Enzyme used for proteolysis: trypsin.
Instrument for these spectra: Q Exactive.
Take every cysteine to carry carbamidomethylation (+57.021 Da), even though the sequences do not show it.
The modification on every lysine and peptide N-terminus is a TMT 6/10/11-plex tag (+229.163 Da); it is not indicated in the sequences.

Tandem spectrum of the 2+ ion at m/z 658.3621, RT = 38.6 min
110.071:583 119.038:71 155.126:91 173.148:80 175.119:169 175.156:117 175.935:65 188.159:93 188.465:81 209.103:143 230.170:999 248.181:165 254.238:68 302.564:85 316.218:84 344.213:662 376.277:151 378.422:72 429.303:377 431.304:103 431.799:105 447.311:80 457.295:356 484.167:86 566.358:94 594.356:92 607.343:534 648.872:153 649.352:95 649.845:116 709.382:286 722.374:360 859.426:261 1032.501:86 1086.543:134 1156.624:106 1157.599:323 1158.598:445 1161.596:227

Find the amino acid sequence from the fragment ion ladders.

The precursor is at m/z 658.3621, its charge is 2+, and its neutral mass is 1314.710 Da.

Here is the y series, read from the C-terminus and starting from water plus a proton (19.018):
y1 376.277: +357.259 = K(+229.16)
y2 447.311: +71.034 = A
y3 607.343: +160.032 = C(+57.02)
y4 722.374: +115.031 = D
y5 859.426: +137.052 = H
Remaining mass between the last y ion and MH+: 456.29 = tentatively A + R, or L/I + N, or Q + V, after taking off the terminal +229.16, order unknown

b series, N-terminal residue first, counted from a proton (1.007):
b1 344.213: +343.206 = N with the terminal +229.16
b2 457.295: +113.082 = L/I
b3 594.356: +137.061 = H
b4 709.382: +115.026 = D
Delta (MH+ - H2O - last b): 588.32 = a gap, left open

Matched peptide: NIHDCAK. Calculated mass: 1314.712 Da. Telling L from I takes more than these masses.

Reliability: 99%
Interpreted peaks: imm. H at 110.07; whole tag at 230.17; a(1) at 316.22; b(1) at 344.21; y(1) at 376.28; a(2) at 429.30; y(2) at 447.31; b(2) at 457.30; a(3) at 566.36; b(3) at 594.36; y(3) at 607.34; precursor-H2O++ at 649.35; precursor-NH3++ at 649.85; b(4) at 709.38; y(4) at 722.37; y(5) at 859.43